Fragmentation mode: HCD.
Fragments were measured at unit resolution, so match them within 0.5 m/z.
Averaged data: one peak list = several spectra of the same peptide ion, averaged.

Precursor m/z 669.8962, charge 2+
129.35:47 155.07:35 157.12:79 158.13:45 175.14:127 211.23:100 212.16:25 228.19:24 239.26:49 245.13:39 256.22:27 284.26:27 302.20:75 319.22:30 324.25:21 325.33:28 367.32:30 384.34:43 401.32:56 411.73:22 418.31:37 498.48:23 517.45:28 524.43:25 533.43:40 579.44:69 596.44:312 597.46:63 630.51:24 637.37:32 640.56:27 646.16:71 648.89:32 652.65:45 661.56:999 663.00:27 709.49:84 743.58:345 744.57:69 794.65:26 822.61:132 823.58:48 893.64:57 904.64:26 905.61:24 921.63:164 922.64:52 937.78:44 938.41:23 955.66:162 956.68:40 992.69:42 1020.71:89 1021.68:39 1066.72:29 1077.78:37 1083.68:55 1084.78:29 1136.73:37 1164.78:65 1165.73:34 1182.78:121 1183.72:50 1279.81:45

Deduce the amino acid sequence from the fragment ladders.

Charge 2+ and m/z 669.8962 put the neutral mass of the precursor at 1337.778 Da.

y fragments, read from the C-terminus, starting with one water and one proton (19.018):
y1 175.14: +156.12 = R
y3 319.22: +144.08 = a gap that could be G + S
y4 418.31: +99.09 = V
y5 517.45: +99.14 = V
y6 630.51: +113.06 = L/I
y7 743.58: +113.07 = L/I
y9 955.66: +212.08 = a gap that could be D + P, or L/I + V
y10 1083.68: +128.02 = K/Q
y11 1182.78: +99.10 = V
Taking the last y ion from MH+ leaves 156.01 = R

The b series goes from the N-terminus, and its starting value is a proton (1.007):
b2 256.22: +255.21 = a gap that could be R + V
b3 384.34: +128.12 = K/Q
b5 596.44: +212.10 = a gap that could be D + P, or L/I + V
b6 709.49: +113.05 = L/I
b7 822.61: +113.12 = L/I
b8 921.63: +99.02 = V
b9 1020.71: +99.08 = V
b10 1077.78: +57.07 = G
What remains between the final b ion and the whole peptide (MH+, less water)? 242.99 = a gap that could be D + K/Q, or E + N, or G + W, or R + S

Joining the ladders at b 1077.78 and y 175.14: 86.87 = S

The steps fix RV(K/Q)<212.10>LLVVGSR, where a mass stands for residues that they leave open. L = Leu or Ile.

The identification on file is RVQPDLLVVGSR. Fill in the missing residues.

The gap of 212.10 is PD, calculated 212.080.
Calculated mass 1337.778 Da; observed 1337.778 Da.

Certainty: 0.99
Peak identities:
175.14,y1
319.22,y3
418.31,y4
517.45,y5
630.51,y6
743.58,y7
955.66,y9
1083.68,y10
1182.78,y11
256.22,b2
384.34,b3
596.44,b5
709.49,b6
822.61,b7
921.63,b8
1020.71,b9
1077.78,b10
157.12,y1-H2O
245.13,y2-NH3
302.20,y3-NH3
401.32,y4-NH3
1066.72,y10-NH3
239.26,b2-NH3
367.32,b3-NH3
579.44,b5-NH3
904.64,b8-NH3
129.35,a1
228.19,a2
893.64,a8
992.69,a9
1136.73,a11
597.46,b5 M+1
744.57,y7 M+1
823.58,b7 M+1
922.64,b8 M+1
956.68,y9 M+1
1021.68,b9 M+1
1084.78,y10 M+1
1183.72,y11 M+1